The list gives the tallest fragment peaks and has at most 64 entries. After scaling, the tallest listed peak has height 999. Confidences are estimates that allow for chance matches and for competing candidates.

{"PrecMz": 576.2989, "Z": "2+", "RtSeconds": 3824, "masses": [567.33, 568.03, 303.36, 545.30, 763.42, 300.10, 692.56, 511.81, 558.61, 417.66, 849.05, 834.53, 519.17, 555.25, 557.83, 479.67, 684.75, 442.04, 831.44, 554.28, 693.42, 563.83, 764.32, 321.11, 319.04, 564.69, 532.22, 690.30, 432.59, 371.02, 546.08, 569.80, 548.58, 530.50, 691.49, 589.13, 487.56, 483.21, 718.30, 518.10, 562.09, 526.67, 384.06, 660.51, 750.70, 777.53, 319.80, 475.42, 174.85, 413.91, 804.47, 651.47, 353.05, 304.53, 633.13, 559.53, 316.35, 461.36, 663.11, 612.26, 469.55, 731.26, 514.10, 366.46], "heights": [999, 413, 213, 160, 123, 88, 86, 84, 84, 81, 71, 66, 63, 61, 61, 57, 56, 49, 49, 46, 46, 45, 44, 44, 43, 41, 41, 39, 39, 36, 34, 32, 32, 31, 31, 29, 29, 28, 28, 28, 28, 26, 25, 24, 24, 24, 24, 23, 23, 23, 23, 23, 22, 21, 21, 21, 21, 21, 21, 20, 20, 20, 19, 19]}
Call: EGMAAFLEKR
Match confidence: confident, 99%
Also possible: none found
PTMs: none | Elemental formula: C50H82N14O15S | Monoisotopic mass: 1150.5805 Da | Source protein: short-chain-enoyl-CoA hydratase (CPZ25_015200, A0A4P9CAJ7) | Protein positions: 241-250 | Measured neutral mass: 1150.583 Da
Ions assigned: 567.33 -> parent-H2O²⁺, 303.36 -> y2, 545.30 -> y4, 763.42 -> y6, 300.10 -> b3-H2O, 692.56 -> y5, 511.81 -> y9²⁺, 417.66 -> y7²⁺, 834.53 -> y7, 831.44 -> b8-H2O, 693.42 -> y5 M+1, 764.32 -> y6 M+1

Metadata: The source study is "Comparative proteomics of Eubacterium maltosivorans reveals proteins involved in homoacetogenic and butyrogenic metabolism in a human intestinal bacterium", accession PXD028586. Sample origin: Eubacterium maltosivorans. Digestion was done with trypsin. The mass spectrometer used was LTQ Orbitrap, with CID as the fragmentation method. Expect fragment mass errors of up to 0.5 m/z.